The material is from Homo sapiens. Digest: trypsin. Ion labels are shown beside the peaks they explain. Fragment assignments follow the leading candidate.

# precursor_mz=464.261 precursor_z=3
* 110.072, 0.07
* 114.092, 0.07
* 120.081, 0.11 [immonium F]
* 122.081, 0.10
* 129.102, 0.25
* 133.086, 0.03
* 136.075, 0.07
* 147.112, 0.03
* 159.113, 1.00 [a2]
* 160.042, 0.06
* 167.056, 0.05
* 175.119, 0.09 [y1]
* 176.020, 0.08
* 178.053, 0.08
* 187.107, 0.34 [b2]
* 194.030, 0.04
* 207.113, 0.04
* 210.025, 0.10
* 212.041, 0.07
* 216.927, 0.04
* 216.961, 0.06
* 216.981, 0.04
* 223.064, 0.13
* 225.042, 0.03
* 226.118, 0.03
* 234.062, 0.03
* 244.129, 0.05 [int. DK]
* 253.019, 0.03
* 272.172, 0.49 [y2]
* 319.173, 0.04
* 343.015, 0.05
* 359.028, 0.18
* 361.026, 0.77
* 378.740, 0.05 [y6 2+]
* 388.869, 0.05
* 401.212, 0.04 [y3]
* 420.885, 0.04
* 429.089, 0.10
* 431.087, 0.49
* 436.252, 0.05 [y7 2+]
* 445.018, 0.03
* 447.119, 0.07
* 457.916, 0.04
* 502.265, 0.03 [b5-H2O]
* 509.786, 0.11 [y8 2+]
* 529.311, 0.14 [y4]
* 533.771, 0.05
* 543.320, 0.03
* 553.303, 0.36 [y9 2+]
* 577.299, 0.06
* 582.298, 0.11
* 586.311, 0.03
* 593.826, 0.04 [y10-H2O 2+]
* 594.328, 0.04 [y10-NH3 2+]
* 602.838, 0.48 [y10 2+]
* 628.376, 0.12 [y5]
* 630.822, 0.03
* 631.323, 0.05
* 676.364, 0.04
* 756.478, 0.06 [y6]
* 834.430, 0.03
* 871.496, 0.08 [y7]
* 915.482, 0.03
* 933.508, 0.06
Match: SVVSFDKVKEPR
Posterior probability: 99%
Alternative assignments: -
Mods: none; Formula: C62H103N17O19; Calculated monoisotopic mass: 1389.7616 Da; Share of listed intensity explained: 48%; Bond coverage: 10 of 11; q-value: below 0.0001; Protein match: Scaffold attachment factor B1 (SAFB, Q15424); Location: 601-612; Taxon: Homo sapiens; Order not fixed by the main ion series: S1-V2